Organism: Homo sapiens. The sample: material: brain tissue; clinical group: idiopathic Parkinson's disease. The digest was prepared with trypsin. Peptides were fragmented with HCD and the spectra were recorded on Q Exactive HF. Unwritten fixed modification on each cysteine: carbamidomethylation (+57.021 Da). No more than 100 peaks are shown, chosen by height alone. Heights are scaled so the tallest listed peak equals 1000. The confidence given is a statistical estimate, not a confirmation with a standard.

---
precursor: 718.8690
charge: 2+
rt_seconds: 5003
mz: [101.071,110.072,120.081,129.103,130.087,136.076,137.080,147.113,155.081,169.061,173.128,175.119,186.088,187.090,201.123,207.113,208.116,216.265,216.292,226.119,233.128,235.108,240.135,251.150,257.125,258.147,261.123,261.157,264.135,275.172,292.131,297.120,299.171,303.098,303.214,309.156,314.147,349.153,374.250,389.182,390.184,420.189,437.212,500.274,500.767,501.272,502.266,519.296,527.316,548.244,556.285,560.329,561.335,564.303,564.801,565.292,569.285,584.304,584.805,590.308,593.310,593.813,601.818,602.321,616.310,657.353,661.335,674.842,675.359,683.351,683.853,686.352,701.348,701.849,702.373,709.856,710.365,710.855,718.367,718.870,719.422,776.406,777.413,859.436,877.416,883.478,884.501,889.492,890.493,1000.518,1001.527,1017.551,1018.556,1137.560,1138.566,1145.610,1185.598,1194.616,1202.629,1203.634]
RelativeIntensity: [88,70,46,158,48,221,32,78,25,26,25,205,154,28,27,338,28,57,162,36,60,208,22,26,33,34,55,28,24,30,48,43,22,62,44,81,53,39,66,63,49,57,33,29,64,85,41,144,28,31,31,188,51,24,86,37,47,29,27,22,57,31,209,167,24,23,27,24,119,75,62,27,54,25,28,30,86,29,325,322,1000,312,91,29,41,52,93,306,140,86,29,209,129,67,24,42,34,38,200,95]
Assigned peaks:
m/z 175.119: y1
m/z 303.214: y2
m/z 374.250: y3
m/z 560.329: y4
m/z 675.359: y5
m/z 776.406: y6
m/z 889.492: y7
m/z 1017.551: y8
m/z 1145.610: y9
m/z 1202.629: y10
m/z 601.818: y10^2+
m/z 683.351: y11^2+
m/z 235.108: b2
m/z 292.131: b3
m/z 420.189: b4
m/z 548.244: b5
m/z 661.335: b6
m/z 657.353: y5-H2O
m/z 1000.518: y8-NH3
m/z 500.274: y8-H2O^2+
m/z 500.767: y8-NH3^2+
m/z 564.303: y9-H2O^2+
m/z 564.801: y9-NH3^2+
m/z 1185.598: y10-NH3
m/z 593.310: y10-NH3^2+
m/z 674.842: y11-NH3^2+
m/z 207.113: a2
m/z 264.135: a3
m/z 718.870: parent^2+
m/z 186.088: int GQ
m/z 257.125: int QQ
m/z 314.147: int GQQ
m/z 349.153: int YGQ
m/z 101.071: Q immonium
m/z 136.076: Y immonium
m/z 137.080: Y immonium isotope
m/z 187.090: int GQ isotope
m/z 208.116: a2 isotope
m/z 561.335: y4 isotope
m/z 593.813: y10-NH3^2+ isotope
m/z 602.321: y10^2+ isotope
m/z 683.853: y11^2+ isotope
m/z 777.413: y6 isotope
m/z 890.493: y7 isotope
m/z 1001.527: y8-NH3 isotope
m/z 1018.556: y8 isotope
m/z 1203.634: y10 isotope
Sequences that fit:
* AYGQQLTDWAKR (confidence 0.99)
Calculated mass: 1435.7208 Da | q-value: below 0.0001 | Organism: Homo sapiens | Precursor neutral mass: 1435.723 Da